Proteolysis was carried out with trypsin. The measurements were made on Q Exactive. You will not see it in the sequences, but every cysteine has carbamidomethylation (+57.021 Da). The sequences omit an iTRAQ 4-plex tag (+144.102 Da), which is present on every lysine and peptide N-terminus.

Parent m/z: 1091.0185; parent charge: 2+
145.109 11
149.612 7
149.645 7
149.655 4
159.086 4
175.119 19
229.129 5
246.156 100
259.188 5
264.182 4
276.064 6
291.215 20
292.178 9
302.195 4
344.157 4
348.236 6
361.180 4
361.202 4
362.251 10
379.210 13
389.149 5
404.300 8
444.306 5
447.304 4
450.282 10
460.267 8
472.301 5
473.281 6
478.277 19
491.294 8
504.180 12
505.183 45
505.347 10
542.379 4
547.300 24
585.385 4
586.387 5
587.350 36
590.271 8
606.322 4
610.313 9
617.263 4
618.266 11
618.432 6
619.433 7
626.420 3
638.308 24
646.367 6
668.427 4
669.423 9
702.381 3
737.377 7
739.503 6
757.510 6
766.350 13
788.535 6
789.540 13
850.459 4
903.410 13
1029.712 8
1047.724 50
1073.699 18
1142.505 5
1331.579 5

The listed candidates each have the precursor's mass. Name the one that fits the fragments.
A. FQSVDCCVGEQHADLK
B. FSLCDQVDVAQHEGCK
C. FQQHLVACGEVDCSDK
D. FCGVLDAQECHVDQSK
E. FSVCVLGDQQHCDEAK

FSVCVLGDQQHCDEAK (E). The b and y ion matches total 3 for A, 3 for B, 2 for C, 2 for D and 13 for E.

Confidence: confident, 99%
Annotation:
- tag ion, 145.109
- a(1), 264.182
- y(1), 291.215
- b(1), 292.178
- b(2)-H2O, 361.202
- y(2), 362.251
- b(2), 379.210
- a(3), 450.282
- b(3)-H2O, 460.267
- y(3)-H2O, 473.281
- b(3), 478.277
- y(3), 491.294
- y(4), 606.322
- a(4), 610.313
- b(4), 638.308
- b(5), 737.377
- y(5), 766.350
- b(6), 850.459
- y(6), 903.410
- y(8)-NH3, 1142.505
- y(10), 1331.579